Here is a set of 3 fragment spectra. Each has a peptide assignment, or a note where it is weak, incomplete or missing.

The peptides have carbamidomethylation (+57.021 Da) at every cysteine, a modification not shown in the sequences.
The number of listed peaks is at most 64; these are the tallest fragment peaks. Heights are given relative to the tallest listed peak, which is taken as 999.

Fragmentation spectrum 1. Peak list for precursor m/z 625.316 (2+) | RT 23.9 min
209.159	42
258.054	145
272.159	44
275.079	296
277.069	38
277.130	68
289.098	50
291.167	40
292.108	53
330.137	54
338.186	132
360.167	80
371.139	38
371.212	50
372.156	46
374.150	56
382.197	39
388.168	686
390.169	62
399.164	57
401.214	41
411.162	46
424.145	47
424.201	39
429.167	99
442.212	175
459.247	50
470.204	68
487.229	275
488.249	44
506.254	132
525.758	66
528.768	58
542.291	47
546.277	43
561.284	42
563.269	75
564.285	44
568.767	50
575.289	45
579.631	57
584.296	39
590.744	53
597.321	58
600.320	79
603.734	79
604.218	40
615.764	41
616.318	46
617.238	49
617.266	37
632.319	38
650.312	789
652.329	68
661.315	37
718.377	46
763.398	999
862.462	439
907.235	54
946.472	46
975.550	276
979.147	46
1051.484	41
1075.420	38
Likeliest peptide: CNLVISGGTGSGK
Confidence: toss-up, 50%
Also possible: CNIVISGGTGSGK - toss-up, 50%
Leucine and isoleucine cannot be told apart here.
Matched peaks for the leading candidate:
| m/z | ion |
|---|---|
| 763.398 | y9 |
| 650.312 | y8 |
| 388.168 | b3 |
| 862.462 | y10 |
| 275.079 | b2 |
| 975.550 | y11 |
| 487.229 | b4 |
| 258.054 | b2-NH3 |
| 506.254 | y6 |
| 360.167 | a3 |
| 600.320 | b5 |
| 563.269 | y7 |
| 470.204 | b4-NH3 |
| 616.318 | precursor-H2O^2 |
| 488.249 | y6-H2O |
| 291.167 | y3 |
| 382.197 | y9^2 |
| 371.139 | b3-NH3 |

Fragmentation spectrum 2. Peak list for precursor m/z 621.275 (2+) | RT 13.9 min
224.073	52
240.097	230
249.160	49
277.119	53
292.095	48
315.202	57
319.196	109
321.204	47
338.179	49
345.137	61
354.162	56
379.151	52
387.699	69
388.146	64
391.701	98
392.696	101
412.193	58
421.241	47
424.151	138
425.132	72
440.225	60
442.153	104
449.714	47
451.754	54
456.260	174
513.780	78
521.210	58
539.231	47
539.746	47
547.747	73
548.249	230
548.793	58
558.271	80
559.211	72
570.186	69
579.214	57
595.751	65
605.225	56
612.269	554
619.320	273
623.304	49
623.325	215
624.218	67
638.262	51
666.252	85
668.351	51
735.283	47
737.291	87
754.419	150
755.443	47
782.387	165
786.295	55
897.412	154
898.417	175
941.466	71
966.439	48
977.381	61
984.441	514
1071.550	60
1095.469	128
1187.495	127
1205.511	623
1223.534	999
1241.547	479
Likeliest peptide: EQSDYYHATK
Confidence: near certain, 99%
Also possible: none
PTMs: none
Formula: C54H76N14O20
Protein: Pilus assembly ATPase CpaF (cpaF, A0A0H3CDS2)
Species: Caulobacter vibrioides
Matched peaks:
| m/z | ion |
|---|---|
| 612.269 | precursor-H2O^2 |
| 984.441 | y8 |
| 1241.547 | precursor |
| 619.320 | y5 |
| 548.249 | y9-NH3^2 |
| 240.097 | b2-H2O |
| 898.417 | y7 isotope |
| 456.260 | y4 |
| 782.387 | y6 |
| 897.412 | y7 |
| 1095.469 | y9-NH3 |
| 319.196 | y3 |
| 442.153 | b4-H2O |
| 391.701 | y6^2 |
| 547.747 | y9-H2O^2 |
| 345.137 | b3 |
| 977.381 | b8-NH3 |
| 605.225 | b5-H2O |
| 786.295 | b6 |
| 966.439 | y8-H2O |

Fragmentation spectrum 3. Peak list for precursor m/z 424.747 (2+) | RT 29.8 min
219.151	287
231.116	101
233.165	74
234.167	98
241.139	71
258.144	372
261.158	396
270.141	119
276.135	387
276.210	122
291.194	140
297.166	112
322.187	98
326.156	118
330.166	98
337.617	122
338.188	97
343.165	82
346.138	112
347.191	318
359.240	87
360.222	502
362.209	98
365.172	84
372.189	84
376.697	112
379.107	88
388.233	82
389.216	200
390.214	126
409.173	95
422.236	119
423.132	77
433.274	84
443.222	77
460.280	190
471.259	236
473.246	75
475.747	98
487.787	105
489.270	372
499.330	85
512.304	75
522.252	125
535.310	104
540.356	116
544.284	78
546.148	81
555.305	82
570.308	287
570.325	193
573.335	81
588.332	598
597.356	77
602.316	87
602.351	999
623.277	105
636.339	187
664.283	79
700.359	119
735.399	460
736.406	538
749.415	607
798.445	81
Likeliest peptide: VFIEVGGK
Confidence: very likely, 85%
Also possible: LFQIAEK - long shot, 10%
More than one sequence is compatible with the scan.
PTMs: none
Formula: C40H65N9O11
Protein: Pilus assembly ATPase CpaF (cpaF, A0A0H3CDS2)
Species: Caulobacter vibrioides
Matched peaks for the leading candidate:
| m/z | ion |
|---|---|
| 602.351 | y6 |
| 749.415 | y7 |
| 588.332 | b5 |
| 360.222 | b3 |
| 261.158 | y3 |
| 489.270 | b4 |
| 219.151 | a2 |
| 471.259 | b4-H2O |
| 570.325 | b5-H2O |

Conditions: The sample is from Caulobacter vibrioides NA1000. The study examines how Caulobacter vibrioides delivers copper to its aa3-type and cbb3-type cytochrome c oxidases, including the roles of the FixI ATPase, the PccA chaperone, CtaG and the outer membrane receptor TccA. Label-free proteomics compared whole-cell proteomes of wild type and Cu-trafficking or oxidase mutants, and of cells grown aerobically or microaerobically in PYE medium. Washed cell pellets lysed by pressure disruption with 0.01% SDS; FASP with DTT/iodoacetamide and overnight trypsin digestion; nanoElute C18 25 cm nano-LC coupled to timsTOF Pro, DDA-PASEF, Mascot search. Protease used: trypsin. The instrument in this experiment was timsTOF Pro.